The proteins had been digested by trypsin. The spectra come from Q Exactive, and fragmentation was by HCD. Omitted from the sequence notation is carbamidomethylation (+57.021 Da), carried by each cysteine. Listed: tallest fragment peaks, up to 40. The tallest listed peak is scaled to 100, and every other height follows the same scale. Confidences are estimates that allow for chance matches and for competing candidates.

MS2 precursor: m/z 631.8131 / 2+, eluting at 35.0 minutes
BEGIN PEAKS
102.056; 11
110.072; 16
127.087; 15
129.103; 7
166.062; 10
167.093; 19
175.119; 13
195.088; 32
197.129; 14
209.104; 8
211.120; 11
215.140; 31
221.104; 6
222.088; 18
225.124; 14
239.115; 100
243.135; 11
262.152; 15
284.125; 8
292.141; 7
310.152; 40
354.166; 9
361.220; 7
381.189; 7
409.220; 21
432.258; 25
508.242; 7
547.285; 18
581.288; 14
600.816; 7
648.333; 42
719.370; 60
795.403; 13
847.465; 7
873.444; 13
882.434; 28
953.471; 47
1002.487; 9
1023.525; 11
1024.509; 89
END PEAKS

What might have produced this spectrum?
1. THAASGITN[Deamidated]FSR, fairly high

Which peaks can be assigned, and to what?
* 175.119 = y1 +R
* 262.152 = y2 +S
* 409.220 = y3 +F
* 795.403 = y7
* 882.434 = y8 +S
* 953.471 = y9 +A
* 1024.509 = y10 +A
* 581.288 = y11^2 +H
* 239.115 = b2 +TH
* 310.152 = b3 +A
* 381.189 = b4 +A
* 221.104 = b2-H2O
* 292.141 = b3-H2O
* 211.120 = a2
* 197.129 = IT-H2O internal
* 209.104 = HA internal
* 215.140 = IT internal
* 110.072 = Imm-H